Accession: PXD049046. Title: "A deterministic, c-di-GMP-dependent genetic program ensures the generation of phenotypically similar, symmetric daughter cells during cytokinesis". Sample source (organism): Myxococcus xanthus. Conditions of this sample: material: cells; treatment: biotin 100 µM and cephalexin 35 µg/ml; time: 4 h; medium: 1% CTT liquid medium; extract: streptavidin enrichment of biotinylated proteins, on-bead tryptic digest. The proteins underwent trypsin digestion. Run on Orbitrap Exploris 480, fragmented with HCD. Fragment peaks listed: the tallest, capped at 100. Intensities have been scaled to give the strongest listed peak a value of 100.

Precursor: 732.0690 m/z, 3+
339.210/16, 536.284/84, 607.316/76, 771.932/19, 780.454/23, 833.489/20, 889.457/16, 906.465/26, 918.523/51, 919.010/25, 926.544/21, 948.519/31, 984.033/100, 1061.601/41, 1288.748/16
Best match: VQMFETGIKVIDLLAPYTR 99%
Modifications: none
Theoretical neutral mass: 2193.1868 Da
Precursor mass error: -0.7 ppm
Explained intensity: 78%
Bonds covered: 9 of 18
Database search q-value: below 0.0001
Protein: ATP synthase subunit beta (atpD, Q1CX36)
Position in protein: 134-152
Protein's organism: Myxococcus xanthus
Measured neutral mass: 2193.185 Da
Order not fixed by the main ion series: V1-Q2, F4-E5, T6-I8, K9-V10, P16-R19
Peaks accounted for: 536.284: y4 | 607.316: y5 | 780.454: y14^2 | 833.489: y7 | 918.523: y16^2 | 948.519: y8 | 984.033: y17^2 | 1061.601: y9 | 1288.748: y11